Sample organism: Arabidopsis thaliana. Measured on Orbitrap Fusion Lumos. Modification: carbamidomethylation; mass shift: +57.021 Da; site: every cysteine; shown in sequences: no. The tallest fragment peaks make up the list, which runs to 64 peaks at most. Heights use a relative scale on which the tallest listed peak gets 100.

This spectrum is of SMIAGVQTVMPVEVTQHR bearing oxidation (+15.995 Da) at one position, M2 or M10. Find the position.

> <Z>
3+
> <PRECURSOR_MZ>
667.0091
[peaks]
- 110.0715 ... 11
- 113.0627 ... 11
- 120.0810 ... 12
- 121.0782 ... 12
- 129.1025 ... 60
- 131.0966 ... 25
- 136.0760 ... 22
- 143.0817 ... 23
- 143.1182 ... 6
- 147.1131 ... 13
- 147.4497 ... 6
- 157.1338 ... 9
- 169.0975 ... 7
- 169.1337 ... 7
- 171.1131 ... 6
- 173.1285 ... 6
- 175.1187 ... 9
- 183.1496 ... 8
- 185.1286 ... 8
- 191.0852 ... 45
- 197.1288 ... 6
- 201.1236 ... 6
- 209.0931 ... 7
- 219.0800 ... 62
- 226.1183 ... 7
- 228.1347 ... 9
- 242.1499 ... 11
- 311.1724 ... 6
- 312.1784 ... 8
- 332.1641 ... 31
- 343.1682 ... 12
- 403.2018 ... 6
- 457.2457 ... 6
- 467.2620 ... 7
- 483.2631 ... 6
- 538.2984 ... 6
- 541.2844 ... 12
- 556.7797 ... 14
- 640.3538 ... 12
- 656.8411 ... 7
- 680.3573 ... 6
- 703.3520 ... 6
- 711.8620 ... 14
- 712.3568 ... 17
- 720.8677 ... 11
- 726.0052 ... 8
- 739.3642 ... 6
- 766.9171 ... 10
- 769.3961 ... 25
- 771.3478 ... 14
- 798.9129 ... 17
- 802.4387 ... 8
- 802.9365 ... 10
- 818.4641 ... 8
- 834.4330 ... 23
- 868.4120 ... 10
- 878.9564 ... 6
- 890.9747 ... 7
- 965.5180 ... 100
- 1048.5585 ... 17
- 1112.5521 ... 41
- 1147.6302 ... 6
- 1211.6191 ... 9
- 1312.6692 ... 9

Compatible with b2 at 219.0800, b3 at 332.1641 and y9 at 1112.5521: M10. Not compatible: M2. SMIAGVQTVM[Oxidation]PVEVTQHR, modified at M10.

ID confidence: high, 99%
Annotated peaks:
175.1187  y1
312.1784  y2
541.2844  y4
640.3538  y5
769.3961  y6
965.5180  y8
483.2631  y8 2+
1112.5521  y9
556.7797  y9 2+
1211.6191  y10
1312.6692  y11
656.8411  y11 2+
720.8677  y12 2+
798.9129  y14 2+
834.4330  y15 2+
890.9747  y16 2+
219.0800  b2
332.1641  b3
403.2018  b4
1048.5585  y9-CH4SO
1147.6302  y10-CH4SO
711.8620  y12-H2O 2+
712.3568  y12-NH3 2+
766.9171  y14-CH4SO 2+
802.4387  y15-CH4SO 2+
191.0852  a2
157.1338  internal-IA-CO
169.1337  internal-PV-CO
173.1285  internal-TV-CO
185.1286  internal-IA
197.1288  internal-PV
201.1236  internal-TV
228.1347  internal-VQ
242.1499  internal-IAG
110.0715  H immonium
802.9365  y15-CH4SO 2+ isotope